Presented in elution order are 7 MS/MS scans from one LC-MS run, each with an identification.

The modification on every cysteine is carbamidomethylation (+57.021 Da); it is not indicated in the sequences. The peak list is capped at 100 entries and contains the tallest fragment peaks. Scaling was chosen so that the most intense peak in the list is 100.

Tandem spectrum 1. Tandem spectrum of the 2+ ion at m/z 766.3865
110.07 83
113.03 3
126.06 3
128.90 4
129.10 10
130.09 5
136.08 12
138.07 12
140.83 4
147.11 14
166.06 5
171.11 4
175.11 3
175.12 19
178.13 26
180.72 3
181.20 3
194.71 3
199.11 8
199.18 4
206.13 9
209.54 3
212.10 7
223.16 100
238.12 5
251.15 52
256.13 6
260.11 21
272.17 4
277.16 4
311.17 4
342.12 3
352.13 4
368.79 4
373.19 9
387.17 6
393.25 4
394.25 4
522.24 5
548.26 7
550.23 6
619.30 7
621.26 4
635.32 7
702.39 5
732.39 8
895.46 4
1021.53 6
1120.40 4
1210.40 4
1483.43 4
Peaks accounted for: a2 at 223.16 | immonium H at 110.07 | b2 at 251.15 | y1 at 147.11 | immonium Y at 136.08 | y1-H2O at 129.10 | y7 at 732.39 | int(PT) at 199.11 | y6 at 619.30 | y5 at 548.26 | int(PTG) at 256.13 | int(PTGM) at 387.17 | int(PTGMY) at 550.23 | y1-NH3 at 130.09 | int(PTG-H2O) at 238.12 | int(PT-CO) at 171.11 | y8 at 895.46 | int(YL) at 277.16 | int(GMY) at 352.13
Best hit: HLPTGMYLAANSEK (fairly confident, 90%)
Mass error: +5.5 ppm; Taxon: Chlamydomonas reinhardtii; Measured neutral mass: 1530.758 Da

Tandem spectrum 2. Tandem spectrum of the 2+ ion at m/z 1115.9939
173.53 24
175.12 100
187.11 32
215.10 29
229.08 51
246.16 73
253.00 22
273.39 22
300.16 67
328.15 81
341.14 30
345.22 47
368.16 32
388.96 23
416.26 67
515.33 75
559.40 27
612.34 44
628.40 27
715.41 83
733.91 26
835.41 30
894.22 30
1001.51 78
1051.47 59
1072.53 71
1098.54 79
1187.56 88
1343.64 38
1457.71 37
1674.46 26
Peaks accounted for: y1 at 175.12 | y13 at 1187.56 | y7 at 715.41 | b3 at 328.15 | y11 at 1001.51 | y5 at 515.33 | y2 at 246.16 | y12 at 1072.53 | a3 at 300.16 | y4 at 416.26 | b2 at 229.08 | y3 at 345.22 | y15 at 1343.64 | y17 at 1457.71 | int(DV-CO) at 187.11 | int(DV) at 215.10
Best hit: [+42.0106]-ADVEDDSGGGVDAGGGDAEVAVAR (confident, 99%)
Mass error: +5.0 ppm; Taxon: Chlamydomonas reinhardtii; Measured neutral mass: 2229.973 Da

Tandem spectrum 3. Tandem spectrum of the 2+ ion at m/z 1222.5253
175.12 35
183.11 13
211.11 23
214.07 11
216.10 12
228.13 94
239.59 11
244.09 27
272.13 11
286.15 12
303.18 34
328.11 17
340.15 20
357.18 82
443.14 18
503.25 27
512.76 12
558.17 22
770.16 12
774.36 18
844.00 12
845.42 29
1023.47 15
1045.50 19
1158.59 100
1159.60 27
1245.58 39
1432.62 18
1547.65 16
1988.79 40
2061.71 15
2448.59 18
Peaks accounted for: b2 at 228.13 | b3 at 357.18 | y19 at 1988.79 | y12 at 1245.58 | y1 at 175.12 | y2 at 303.18 | y8 at 845.42 | y4 at 503.25 | int(NE) at 244.09 | b2-NH3 at 211.11 | int(PDDDD) at 558.17 | b3-NH3 at 340.15 | y10 at 1045.50 | int(PDDD) at 443.14 | y7 at 774.36 | int(PDD) at 328.11 | int(NE-CO) at 216.10 | y2-NH3 at 286.15 | int(AEA) at 272.13
Best hit: INEVPDDDDADAEAEAAAEAEQR (fairly confident, 90%)
Mass error: +4.2 ppm; Taxon: Chlamydomonas reinhardtii; Measured neutral mass: 2443.036 Da

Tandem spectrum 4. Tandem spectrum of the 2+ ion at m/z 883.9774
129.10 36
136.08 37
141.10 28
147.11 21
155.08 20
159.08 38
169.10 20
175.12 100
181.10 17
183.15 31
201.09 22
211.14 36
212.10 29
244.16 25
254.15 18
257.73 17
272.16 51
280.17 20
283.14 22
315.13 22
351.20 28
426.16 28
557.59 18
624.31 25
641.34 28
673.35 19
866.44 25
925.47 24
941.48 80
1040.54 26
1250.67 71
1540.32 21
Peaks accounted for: y1 at 175.12 | y11 at 941.48 | y14 at 1250.67 | b3 at 272.16 | b2 at 159.08 | int(PL) at 211.14 | int(PL-CO) at 183.15 | y7 at 641.34 | int(AP-CO) at 141.10 | y12 at 1040.54 | a3 at 244.16 | y10-H2O at 866.44 | y7-NH3 at 624.31 | int(PG) at 155.08 | int(AP) at 169.10 | b3-H2O at 254.15
Best hit: SALASSPLVGATAPGSGPAR (fairly confident, 90%)
Mass error: +4.5 ppm; Taxon: Chlamydomonas reinhardtii; Measured neutral mass: 1765.940 Da

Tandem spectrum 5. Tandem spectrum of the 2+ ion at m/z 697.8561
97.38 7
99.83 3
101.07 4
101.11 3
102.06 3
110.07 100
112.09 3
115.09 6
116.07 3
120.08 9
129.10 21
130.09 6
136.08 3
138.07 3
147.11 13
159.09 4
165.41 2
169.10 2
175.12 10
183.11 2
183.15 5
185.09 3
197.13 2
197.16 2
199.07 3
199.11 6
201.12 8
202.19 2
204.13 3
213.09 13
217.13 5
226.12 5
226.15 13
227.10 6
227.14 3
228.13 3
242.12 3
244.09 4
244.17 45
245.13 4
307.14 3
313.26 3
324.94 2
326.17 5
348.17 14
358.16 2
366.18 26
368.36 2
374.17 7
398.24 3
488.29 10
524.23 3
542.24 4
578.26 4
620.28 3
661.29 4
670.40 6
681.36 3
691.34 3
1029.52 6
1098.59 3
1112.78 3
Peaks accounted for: immonium H at 110.07 | y2 at 244.17 | b3 at 366.18 | y1-H2O at 129.10 | b3-H2O at 348.17 | y2-H2O at 226.15 | int(PD) at 213.09 | y1 at 147.11 | y4 at 488.29 | immonium F at 120.08 | a2 at 201.12 | int(EPF) at 374.17 | y9 at 1029.52 | y1-NH3 at 130.09 | int(EP) at 227.10 | int(EP-CO) at 199.11 | int(PDL) at 326.17 | int(PF-CO) at 217.13 | int(PDLSE) at 542.24 | int(PF) at 245.13 | b5 at 578.26 | y2-NH3 at 227.14 | b6 at 691.34 | immonium E at 102.06 | immonium K at 101.11 | int(PD-CO) at 185.09
Best hit: DLHPDLSEPFPK (confident, 99%)
Mass error: +7.1 ppm; Taxon: Chlamydomonas reinhardtii; Measured neutral mass: 1393.698 Da

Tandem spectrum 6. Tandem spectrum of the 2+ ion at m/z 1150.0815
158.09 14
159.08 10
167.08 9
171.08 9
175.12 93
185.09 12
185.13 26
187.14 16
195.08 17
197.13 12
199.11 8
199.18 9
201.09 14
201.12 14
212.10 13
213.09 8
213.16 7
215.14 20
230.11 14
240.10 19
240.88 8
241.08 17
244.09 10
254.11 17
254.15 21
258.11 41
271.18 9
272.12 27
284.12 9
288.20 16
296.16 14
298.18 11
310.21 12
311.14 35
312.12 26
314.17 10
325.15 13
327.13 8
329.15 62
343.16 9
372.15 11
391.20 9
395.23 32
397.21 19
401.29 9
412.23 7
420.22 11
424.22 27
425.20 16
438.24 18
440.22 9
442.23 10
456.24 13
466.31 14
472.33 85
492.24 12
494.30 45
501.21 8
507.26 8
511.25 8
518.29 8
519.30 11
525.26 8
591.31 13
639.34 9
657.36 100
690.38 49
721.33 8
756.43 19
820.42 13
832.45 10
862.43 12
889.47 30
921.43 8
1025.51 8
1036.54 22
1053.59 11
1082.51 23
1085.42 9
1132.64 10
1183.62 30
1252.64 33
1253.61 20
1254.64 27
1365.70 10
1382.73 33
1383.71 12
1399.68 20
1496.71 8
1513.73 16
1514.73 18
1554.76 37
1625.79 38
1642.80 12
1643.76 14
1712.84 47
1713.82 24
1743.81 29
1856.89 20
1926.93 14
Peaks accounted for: y1 at 175.12 | y4 at 472.33 | b18 at 1712.84 | y16 at 1625.79 | b16 at 1554.76 | y13 at 1382.73 | y9 at 889.47 | y11 at 1183.62 | y12 at 1254.64 | b2 at 185.13 | y10 at 1036.54 | b3-H2O at 254.15 | y2 at 288.20 | y1-NH3 at 158.09 | y19 at 1926.93 | b5-H2O at 456.24 | int(AGDQ) at 372.15 | int(AGD) at 244.09 | y8 at 832.45 | y13-NH3 at 1365.70 | y2-NH3 at 271.18 | y3 at 401.29
Best hit: LASTTLSAGDQAFFGSGTDAILR (confident, 99%)
Mass error: -0.3 ppm; Measured neutral mass: 2298.148 Da
Further peaks fit a co-eluting peptide: QEALLTENFGLGYGDVVTSER (2+), giving b2 at 258.11 | b3 at 329.15 | y3 at 391.20 | b4 at 442.23 | y4 at 492.24 | y5 at 591.31 | y6 at 690.38 | y8 at 862.43 | y10 at 1082.51 | y13 at 1399.68 | y14 at 1513.73 | y16 at 1743.81 | y17 at 1856.89

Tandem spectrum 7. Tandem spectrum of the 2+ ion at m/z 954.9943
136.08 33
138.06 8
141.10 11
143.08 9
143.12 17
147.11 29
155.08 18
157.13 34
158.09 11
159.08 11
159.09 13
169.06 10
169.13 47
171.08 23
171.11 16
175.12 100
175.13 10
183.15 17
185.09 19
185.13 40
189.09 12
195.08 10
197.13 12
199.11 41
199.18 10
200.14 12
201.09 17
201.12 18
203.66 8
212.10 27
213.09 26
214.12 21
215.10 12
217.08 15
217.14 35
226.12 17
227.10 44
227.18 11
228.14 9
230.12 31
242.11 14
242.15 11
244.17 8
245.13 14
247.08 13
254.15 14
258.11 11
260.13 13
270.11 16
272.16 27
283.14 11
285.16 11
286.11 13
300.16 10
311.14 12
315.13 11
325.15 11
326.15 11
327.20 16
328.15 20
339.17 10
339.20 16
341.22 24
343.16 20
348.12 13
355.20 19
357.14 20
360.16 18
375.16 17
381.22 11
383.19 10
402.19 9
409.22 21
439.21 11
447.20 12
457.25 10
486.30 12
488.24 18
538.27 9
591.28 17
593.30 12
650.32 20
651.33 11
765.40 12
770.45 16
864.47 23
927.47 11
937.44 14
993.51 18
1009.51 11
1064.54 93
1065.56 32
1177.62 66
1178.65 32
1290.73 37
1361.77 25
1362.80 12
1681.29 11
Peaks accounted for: y1 at 175.12 | y9 at 1064.54 | y10 at 1177.62 | y11 at 1290.73 | a2 at 217.14 | immonium Y at 136.08 | int(SAL) at 272.16 | y12 at 1361.77 | y7 at 864.47 | y3 at 409.22 | int(EVN) at 343.16 | b3 at 360.16 | y8 at 993.51 | y8-H2O(2+) at 488.24 | int(DTSA) at 375.16 | int(VNI) at 327.20 | int(TSA-H2O) at 242.11 | int(SAL-H2O) at 254.15 | b2 at 245.13 | int(TSA) at 260.13 | int(MDT) at 348.12 | y6 at 765.40 | int(EVN-H2O) at 325.15 | y1-NH3 at 158.09 | int(AEV) at 300.16
Best hit: LMDTSALIAEVNIEYAR (confident, 99%)
Mass error: +4.1 ppm; Taxon: Chlamydomonas reinhardtii; Measured neutral mass: 1907.974 Da

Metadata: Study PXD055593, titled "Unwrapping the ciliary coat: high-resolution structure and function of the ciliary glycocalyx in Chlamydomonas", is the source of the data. The sample was sourced from Chlamydomonas reinhardtii. Recorded for this sample: strain: M32; genotype: wild type; material: isolated cilia. Proteins were subjected to digestion with trypsin. Precursors were fragmented using HCD; instrument: Q Exactive HF.